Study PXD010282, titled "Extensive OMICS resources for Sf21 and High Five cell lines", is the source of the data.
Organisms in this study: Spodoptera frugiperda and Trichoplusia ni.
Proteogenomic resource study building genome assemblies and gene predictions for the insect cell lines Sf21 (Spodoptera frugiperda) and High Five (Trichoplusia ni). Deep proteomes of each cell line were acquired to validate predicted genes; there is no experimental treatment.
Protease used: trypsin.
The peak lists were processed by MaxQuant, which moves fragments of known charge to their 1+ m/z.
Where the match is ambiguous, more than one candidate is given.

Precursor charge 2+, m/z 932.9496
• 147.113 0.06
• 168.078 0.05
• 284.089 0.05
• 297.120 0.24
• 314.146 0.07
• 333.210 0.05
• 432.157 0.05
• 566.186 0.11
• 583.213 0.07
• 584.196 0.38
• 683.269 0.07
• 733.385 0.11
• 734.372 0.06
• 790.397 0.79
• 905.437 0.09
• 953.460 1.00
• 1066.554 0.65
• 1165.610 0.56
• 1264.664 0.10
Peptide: QGQDGDVVIYGPSESSVK
Assignment confidence: almost certain, 99%
Formula: C79H125N21O31
Precursor error: -0.2 ppm
Bonds covered: 9 of 17
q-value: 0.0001
Source protein: Activating signal cointegrator 1 complex subunit 1 (LOC113493458, A0A7E5VG84)
Protein positions: 101-118
Organism: Trichoplusia ni
Neutral mass: 1863.885 Da
Residues the ladder does not order: Q1-Q3, D4-D6, P12-S15, S16-V17
Marked peaks:
• 147.113 0.06 [y_1]
• 168.078 0.05 [b_2-H2O]
• 284.089 0.05 [n/a]
• 297.120 0.24 [b_3-NH3]
• 314.146 0.07 [b_3]
• 333.210 0.05 [y_3]
• 432.157 0.05 [n/a]
• 566.186 0.11 [n/a]
• 583.213 0.07 [b_6-H2O]
• 584.196 0.38 [b_6-NH3]
• 683.269 0.07 [b_7-NH3]
• 733.385 0.11 [y_7]
• 734.372 0.06 [n/a]
• 790.397 0.79 [y_8]
• 905.437 0.09 [n/a]
• 953.460 1.00 [y_9]
• 1066.554 0.65 [y_10]
• 1165.610 0.56 [y_11]
• 1264.664 0.10 [y_12]